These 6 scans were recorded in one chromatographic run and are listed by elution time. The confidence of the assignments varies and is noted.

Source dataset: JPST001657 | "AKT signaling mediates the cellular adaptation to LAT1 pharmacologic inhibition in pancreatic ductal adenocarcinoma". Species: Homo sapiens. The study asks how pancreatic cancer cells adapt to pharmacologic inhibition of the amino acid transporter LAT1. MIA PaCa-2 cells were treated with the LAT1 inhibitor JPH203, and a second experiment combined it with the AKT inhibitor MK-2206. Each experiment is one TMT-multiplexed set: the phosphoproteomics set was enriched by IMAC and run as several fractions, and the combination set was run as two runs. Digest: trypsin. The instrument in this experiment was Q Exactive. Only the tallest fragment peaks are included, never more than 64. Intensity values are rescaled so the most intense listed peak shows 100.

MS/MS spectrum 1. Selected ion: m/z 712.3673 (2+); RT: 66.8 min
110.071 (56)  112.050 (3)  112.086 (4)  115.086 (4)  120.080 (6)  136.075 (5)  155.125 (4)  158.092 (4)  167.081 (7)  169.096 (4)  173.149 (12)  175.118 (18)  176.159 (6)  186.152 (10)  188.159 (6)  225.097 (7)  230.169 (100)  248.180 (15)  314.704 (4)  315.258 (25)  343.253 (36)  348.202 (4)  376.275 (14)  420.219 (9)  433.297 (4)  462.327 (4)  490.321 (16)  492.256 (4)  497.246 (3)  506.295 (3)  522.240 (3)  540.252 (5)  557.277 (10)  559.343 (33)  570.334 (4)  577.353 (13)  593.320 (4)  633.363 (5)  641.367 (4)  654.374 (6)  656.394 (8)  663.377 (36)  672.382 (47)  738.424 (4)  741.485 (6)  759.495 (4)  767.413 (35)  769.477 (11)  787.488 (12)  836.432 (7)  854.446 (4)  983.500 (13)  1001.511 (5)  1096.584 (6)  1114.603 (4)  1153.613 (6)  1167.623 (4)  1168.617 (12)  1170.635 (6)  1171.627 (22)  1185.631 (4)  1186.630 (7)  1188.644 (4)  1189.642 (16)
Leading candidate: [TMT6plex]-LFS[Phospho]PLHSGTR [very high]
Fragment matches:
110.071 (56)[imm H]  112.050 (3)[n/a]  112.086 (4)[imm R-17]  115.086 (4)[n/a]  120.080 (6)[imm F]  136.075 (5)[n/a]  155.125 (4)[n/a]  158.092 (4)[y1-17]  167.081 (7)[n/a]  169.096 (4)[n/a]  173.149 (12)[n/a]  175.118 (18)[y1]  176.159 (6)[n/a]  186.152 (10)[n/a]  188.159 (6)[n/a]  225.097 (7)[int. HS]  230.169 (100)[whole tag]  248.180 (15)[n/a]  314.704 (4)[n/a]  315.258 (25)[a1]  343.253 (36)[b1]  348.202 (4)[int. PLH]  376.275 (14)[n/a]  420.219 (9)[y4]  433.297 (4)[n/a]  462.327 (4)[a2]  490.321 (16)[b2]  492.256 (4)[y9-98^2]  497.246 (3)[n/a]  506.295 (3)[n/a]  522.240 (3)[n/a]  540.252 (5)[y5-17]  557.277 (10)[y5]  559.343 (33)[b3-98]  570.334 (4)[n/a]  577.353 (13)[n/a]  593.320 (4)[n/a]  633.363 (5)[n/a]  641.367 (4)[n/a]  654.374 (6)[n/a]  656.394 (8)[b4-98]  663.377 (36)[precursor-98^2]  672.382 (47)[n/a]  738.424 (4)[n/a]  741.485 (6)[n/a]  759.495 (4)[n/a]  767.413 (35)[y7]  769.477 (11)[b5-98]  787.488 (12)[n/a]  836.432 (7)[y8-98]  854.446 (4)[n/a]  983.500 (13)[y9-98]  1001.511 (5)[n/a]  1096.584 (6)[n/a]  1114.603 (4)[n/a]  1153.613 (6)[n/a]  1167.623 (4)[n/a]  1168.617 (12)[n/a]  1170.635 (6)[n/a]  1171.627 (22)[n/a]  1185.631 (4)[n/a]  1186.630 (7)[n/a]  1188.644 (4)[n/a]  1189.642 (16)[n/a]

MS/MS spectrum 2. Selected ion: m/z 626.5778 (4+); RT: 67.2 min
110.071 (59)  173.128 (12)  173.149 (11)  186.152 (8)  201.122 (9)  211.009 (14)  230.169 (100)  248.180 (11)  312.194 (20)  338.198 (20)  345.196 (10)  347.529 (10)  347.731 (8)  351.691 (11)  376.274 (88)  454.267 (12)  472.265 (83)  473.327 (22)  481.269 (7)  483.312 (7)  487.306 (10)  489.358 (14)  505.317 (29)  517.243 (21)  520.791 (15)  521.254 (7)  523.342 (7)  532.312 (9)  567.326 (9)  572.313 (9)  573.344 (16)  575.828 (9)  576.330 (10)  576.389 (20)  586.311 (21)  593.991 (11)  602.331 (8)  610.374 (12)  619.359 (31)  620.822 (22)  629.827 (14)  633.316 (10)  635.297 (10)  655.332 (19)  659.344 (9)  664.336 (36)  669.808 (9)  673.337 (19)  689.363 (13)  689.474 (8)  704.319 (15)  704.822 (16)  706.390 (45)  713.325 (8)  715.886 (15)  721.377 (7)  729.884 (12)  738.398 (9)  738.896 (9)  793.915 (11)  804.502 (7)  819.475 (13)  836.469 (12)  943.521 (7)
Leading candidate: [TMT6plex]-DGDK[TMT6plex]S[Phospho]PMSSLQISNEK[TMT6plex] [high]
Fragment matches:
110.071 (59)[n/a]  173.128 (12)[int. SL-28]  173.149 (11)[n/a]  186.152 (8)[n/a]  201.122 (9)[int. SL]  211.009 (14)[n/a]  230.169 (100)[whole tag]  248.180 (11)[n/a]  312.194 (20)[n/a]  338.198 (20)[n/a]  345.196 (10)[b1]  347.529 (10)[n/a]  347.731 (8)[n/a]  351.691 (11)[n/a]  376.274 (88)[y1]  454.267 (12)[n/a]  472.265 (83)[b5-98^2]  473.327 (22)[n/a]  481.269 (7)[n/a]  483.312 (7)[n/a]  487.306 (10)[y2-18]  489.358 (14)[n/a]  505.317 (29)[y2]  517.243 (21)[b3]  520.791 (15)[b6-98^2]  521.254 (7)[b5^2]  523.342 (7)[n/a]  532.312 (9)[n/a]  567.326 (9)[n/a]  572.313 (9)[n/a]  573.344 (16)[n/a]  575.828 (9)[n/a]  576.330 (10)[n/a]  576.389 (20)[n/a]  586.311 (21)[b7-98^2]  593.991 (11)[n/a]  602.331 (8)[y3-17]  610.374 (12)[n/a]  619.359 (31)[y3]  620.822 (22)[n/a]  629.827 (14)[b8-98^2]  633.316 (10)[n/a]  635.297 (10)[b7^2]  655.332 (19)[n/a]  659.344 (9)[n/a]  664.336 (36)[n/a]  669.808 (9)[b8-18^2]  673.337 (19)[b9-98^2]  689.363 (13)[y4-17]  689.474 (8)[n/a]  704.319 (15)[n/a]  704.822 (16)[n/a]  706.390 (45)[y4]  713.325 (8)[b9-18^2]  715.886 (15)[n/a]  721.377 (7)[n/a]  729.884 (12)[b10-98^2]  738.398 (9)[n/a]  738.896 (9)[n/a]  793.915 (11)[b11-98^2]  804.502 (7)[n/a]  819.475 (13)[y5]  836.469 (12)[n/a]  943.521 (7)[b5-98]

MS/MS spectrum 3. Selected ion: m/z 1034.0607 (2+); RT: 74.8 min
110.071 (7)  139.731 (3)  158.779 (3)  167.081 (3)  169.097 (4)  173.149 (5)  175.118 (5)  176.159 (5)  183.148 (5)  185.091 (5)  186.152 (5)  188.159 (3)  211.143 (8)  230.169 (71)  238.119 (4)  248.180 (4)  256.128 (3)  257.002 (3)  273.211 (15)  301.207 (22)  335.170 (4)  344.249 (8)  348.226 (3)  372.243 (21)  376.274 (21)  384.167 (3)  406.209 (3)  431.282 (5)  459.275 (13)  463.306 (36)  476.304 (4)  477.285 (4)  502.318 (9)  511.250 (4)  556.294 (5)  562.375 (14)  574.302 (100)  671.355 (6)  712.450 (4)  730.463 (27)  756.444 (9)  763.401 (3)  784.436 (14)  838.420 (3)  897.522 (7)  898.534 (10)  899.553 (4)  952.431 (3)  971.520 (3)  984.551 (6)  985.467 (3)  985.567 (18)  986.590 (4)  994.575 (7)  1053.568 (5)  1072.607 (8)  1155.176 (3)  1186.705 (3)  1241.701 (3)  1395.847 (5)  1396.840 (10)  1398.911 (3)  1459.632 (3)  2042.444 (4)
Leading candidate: [TMT6plex]-AASDPLLSSVS[Phospho]PAVSK[TMT6plex] [moderate]; [TMT6plex]-AASDPLLSS[Phospho]VSPAVSK[TMT6plex] [very low]
The peaks do not settle the modification site.
Fragment matches (top candidate):
110.071 (7)[n/a]  139.731 (3)[n/a]  158.779 (3)[n/a]  167.081 (3)[n/a]  169.097 (4)[int. PA]  173.149 (5)[n/a]  175.118 (5)[n/a]  176.159 (5)[n/a]  183.148 (5)[int. PL-28]  185.091 (5)[n/a]  186.152 (5)[n/a]  188.159 (3)[n/a]  211.143 (8)[int. PL]  230.169 (71)[whole tag]  238.119 (4)[n/a]  248.180 (4)[n/a]  256.128 (3)[n/a]  257.002 (3)[n/a]  273.211 (15)[a1]  301.207 (22)[b1]  335.170 (4)[n/a]  344.249 (8)[a2]  348.226 (3)[n/a]  372.243 (21)[b2]  376.274 (21)[y1]  384.167 (3)[n/a]  406.209 (3)[n/a]  431.282 (5)[a3]  459.275 (13)[b3]  463.306 (36)[y2]  476.304 (4)[n/a]  477.285 (4)[n/a]  502.318 (9)[n/a]  511.250 (4)[n/a]  556.294 (5)[b4-18]  562.375 (14)[y3]  574.302 (100)[b4]  671.355 (6)[b5]  712.450 (4)[y5-18]  730.463 (27)[y5]  756.444 (9)[a6]  763.401 (3)[n/a]  784.436 (14)[b6]  838.420 (3)[n/a]  897.522 (7)[b7]  898.534 (10)[n/a]  899.553 (4)[n/a]  952.431 (3)[n/a]  971.520 (3)[n/a]  984.551 (6)[b8]  985.467 (3)[n/a]  985.567 (18)[n/a]  986.590 (4)[n/a]  994.575 (7)[n/a]  1053.568 (5)[b9-18]  1072.607 (8)[y9-98]  1155.176 (3)[n/a]  1186.705 (3)[n/a]  1241.701 (3)[n/a]  1395.847 (5)[y12-98]  1396.840 (10)[n/a]  1398.911 (3)[n/a]  1459.632 (3)[n/a]  2042.444 (4)[n/a]

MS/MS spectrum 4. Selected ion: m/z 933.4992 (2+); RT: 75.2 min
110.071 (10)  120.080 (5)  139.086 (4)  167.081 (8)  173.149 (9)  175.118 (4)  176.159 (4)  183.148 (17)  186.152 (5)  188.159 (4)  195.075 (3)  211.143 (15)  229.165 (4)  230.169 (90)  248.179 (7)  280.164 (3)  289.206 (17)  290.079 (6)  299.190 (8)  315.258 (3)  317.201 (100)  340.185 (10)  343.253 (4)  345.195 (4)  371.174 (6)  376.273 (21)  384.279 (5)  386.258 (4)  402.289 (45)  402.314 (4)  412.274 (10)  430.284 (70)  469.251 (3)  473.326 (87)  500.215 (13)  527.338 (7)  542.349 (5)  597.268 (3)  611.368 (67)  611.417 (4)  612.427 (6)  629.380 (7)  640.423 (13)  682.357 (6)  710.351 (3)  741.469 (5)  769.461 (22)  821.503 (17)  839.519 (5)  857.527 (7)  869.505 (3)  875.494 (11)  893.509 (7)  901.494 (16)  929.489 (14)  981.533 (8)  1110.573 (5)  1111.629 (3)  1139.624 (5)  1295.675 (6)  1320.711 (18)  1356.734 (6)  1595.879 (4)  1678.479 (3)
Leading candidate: [TMT6plex]-SIPLEC[Carbamidomethyl]PLSS[Phospho]PK[TMT6plex] [high]
Fragment matches:
110.071 (10)[n/a]  120.080 (5)[n/a]  139.086 (4)[n/a]  167.081 (8)[n/a]  173.149 (9)[n/a]  175.118 (4)[n/a]  176.159 (4)[n/a]  183.148 (17)[int. IP-28]  186.152 (5)[n/a]  188.159 (4)[n/a]  195.075 (3)[n/a]  211.143 (15)[int. IP]  229.165 (4)[n/a]  230.169 (90)[whole tag]  248.179 (7)[n/a]  280.164 (3)[n/a]  289.206 (17)[a1]  290.079 (6)[int. EC[Carbamidomethyl]]  299.190 (8)[n/a]  315.258 (3)[n/a]  317.201 (100)[b1]  340.185 (10)[int. PLE]  343.253 (4)[n/a]  345.195 (4)[n/a]  371.174 (6)[int. C[Carbamidomethyl]PL]  376.273 (21)[y1]  384.279 (5)[n/a]  386.258 (4)[n/a]  402.289 (45)[a2]  402.314 (4)[n/a]  412.274 (10)[b2-18]  430.284 (70)[b2]  469.251 (3)[y6^2]  473.326 (87)[y2]  500.215 (13)[int. PLEC[Carbamidomethyl]]  527.338 (7)[b3]  542.349 (5)[y3-98]  597.268 (3)[int. PLEC[Carbamidomethyl]P]  611.368 (67)[n/a]  611.417 (4)[n/a]  612.427 (6)[a4]  629.380 (7)[y4-98]  640.423 (13)[b4]  682.357 (6)[n/a]  710.351 (3)[int. PLEC[Carbamidomethyl]PL]  741.469 (5)[a5]  769.461 (22)[b5]  821.503 (17)[n/a]  839.519 (5)[y6-98]  857.527 (7)[n/a]  869.505 (3)[n/a]  875.494 (11)[n/a]  893.509 (7)[n/a]  901.494 (16)[a6]  929.489 (14)[b6]  981.533 (8)[n/a]  1110.573 (5)[n/a]  1111.629 (3)[a8]  1139.624 (5)[b8]  1295.675 (6)[b10-98]  1320.711 (18)[n/a]  1356.734 (6)[n/a]  1595.879 (4)[n/a]  1678.479 (3)[n/a]

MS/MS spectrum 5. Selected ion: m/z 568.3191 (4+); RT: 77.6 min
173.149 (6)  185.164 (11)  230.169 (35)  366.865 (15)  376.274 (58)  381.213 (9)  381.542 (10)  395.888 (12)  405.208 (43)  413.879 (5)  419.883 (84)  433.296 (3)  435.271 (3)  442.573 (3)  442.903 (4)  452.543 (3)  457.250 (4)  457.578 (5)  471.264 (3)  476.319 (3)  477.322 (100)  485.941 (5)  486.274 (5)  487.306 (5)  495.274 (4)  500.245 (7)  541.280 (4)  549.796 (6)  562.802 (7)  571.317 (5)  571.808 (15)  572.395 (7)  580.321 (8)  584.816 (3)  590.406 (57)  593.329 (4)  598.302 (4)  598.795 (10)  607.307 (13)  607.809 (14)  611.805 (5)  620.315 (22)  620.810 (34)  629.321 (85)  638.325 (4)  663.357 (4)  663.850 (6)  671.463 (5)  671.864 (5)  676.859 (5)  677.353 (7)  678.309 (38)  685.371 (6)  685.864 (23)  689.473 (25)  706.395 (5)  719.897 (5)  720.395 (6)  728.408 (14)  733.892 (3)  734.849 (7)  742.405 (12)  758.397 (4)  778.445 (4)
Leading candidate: [TMT6plex]-S[Phospho]TSRDRLDDIIVLTK[TMT6plex] [low]; [TMT6plex]-ST[Phospho]SRDRLDDIIVLTK[TMT6plex] [very low]; [TMT6plex]-STS[Phospho]RDRLDDIIVLTK[TMT6plex] [very low]
The peaks do not settle the modification site.
Fragment matches (top candidate):
173.149 (6)[n/a]  185.164 (11)[n/a]  230.169 (35)[whole tag]  366.865 (15)[n/a]  376.274 (58)[y1]  381.213 (9)[n/a]  381.542 (10)[n/a]  395.888 (12)[n/a]  405.208 (43)[n/a]  413.879 (5)[n/a]  419.883 (84)[n/a]  433.296 (3)[n/a]  435.271 (3)[n/a]  442.573 (3)[n/a]  442.903 (4)[n/a]  452.543 (3)[b9^3]  457.250 (4)[n/a]  457.578 (5)[n/a]  471.264 (3)[n/a]  476.319 (3)[n/a]  477.322 (100)[y2]  485.941 (5)[n/a]  486.274 (5)[n/a]  487.306 (5)[n/a]  495.274 (4)[n/a]  500.245 (7)[int. DRLD]  541.280 (4)[n/a]  549.796 (6)[n/a]  562.802 (7)[n/a]  571.317 (5)[n/a]  571.808 (15)[b8-98^2]  572.395 (7)[y3-18]  580.321 (8)[n/a]  584.816 (3)[n/a]  590.406 (57)[y3]  593.329 (4)[n/a]  598.302 (4)[n/a]  598.795 (10)[n/a]  607.307 (13)[n/a]  607.809 (14)[n/a]  611.805 (5)[n/a]  620.315 (22)[n/a]  620.810 (34)[n/a]  629.321 (85)[b9-98^2]  638.325 (4)[n/a]  663.357 (4)[n/a]  663.850 (6)[n/a]  671.463 (5)[y4-18]  671.864 (5)[n/a]  676.859 (5)[n/a]  677.353 (7)[n/a]  678.309 (38)[b9^2]  685.371 (6)[n/a]  685.864 (23)[b10-98^2]  689.473 (25)[y4]  706.395 (5)[n/a]  719.897 (5)[n/a]  720.395 (6)[n/a]  728.408 (14)[n/a]  733.892 (3)[n/a]  734.849 (7)[b10^2]  742.405 (12)[b11-98^2]  758.397 (4)[b5-98]  778.445 (4)[n/a]

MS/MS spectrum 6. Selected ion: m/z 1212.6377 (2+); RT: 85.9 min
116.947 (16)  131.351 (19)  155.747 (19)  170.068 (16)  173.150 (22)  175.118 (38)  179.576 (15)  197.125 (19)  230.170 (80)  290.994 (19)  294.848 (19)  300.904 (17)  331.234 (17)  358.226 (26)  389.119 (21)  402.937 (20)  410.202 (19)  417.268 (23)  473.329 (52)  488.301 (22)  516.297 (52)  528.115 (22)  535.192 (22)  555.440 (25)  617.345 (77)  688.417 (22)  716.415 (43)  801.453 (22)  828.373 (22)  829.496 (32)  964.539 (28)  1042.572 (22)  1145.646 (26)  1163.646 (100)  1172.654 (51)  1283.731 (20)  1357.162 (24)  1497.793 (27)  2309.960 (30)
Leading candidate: [TMT6plex]-AGSATVLSGS[Phospho]IAGLEGGSQLALR [low]; [TMT6plex]-AGSATVLS[Phospho]GSIAGLEGGSQLALR [very low]
The peaks do not settle the modification site.
Fragment matches (top candidate):
116.947 (16)[n/a]  131.351 (19)[n/a]  155.747 (19)[n/a]  170.068 (16)[n/a]  173.150 (22)[n/a]  175.118 (38)[y1]  179.576 (15)[n/a]  197.125 (19)[n/a]  230.170 (80)[whole tag]  290.994 (19)[n/a]  294.848 (19)[n/a]  300.904 (17)[n/a]  331.234 (17)[n/a]  358.226 (26)[b2]  389.119 (21)[n/a]  402.937 (20)[n/a]  410.202 (19)[n/a]  417.268 (23)[a3]  473.329 (52)[n/a]  488.301 (22)[a4]  516.297 (52)[b4]  528.115 (22)[n/a]  535.192 (22)[n/a]  555.440 (25)[n/a]  617.345 (77)[b5]  688.417 (22)[a6]  716.415 (43)[b6]  801.453 (22)[y8]  828.373 (22)[n/a]  829.496 (32)[b7]  964.539 (28)[n/a]  1042.572 (22)[b10-98]  1145.646 (26)[n/a]  1163.646 (100)[precursor-98^2]  1172.654 (51)[n/a]  1283.731 (20)[n/a]  1357.162 (24)[n/a]  1497.793 (27)[y16-98]  2309.960 (30)[n/a]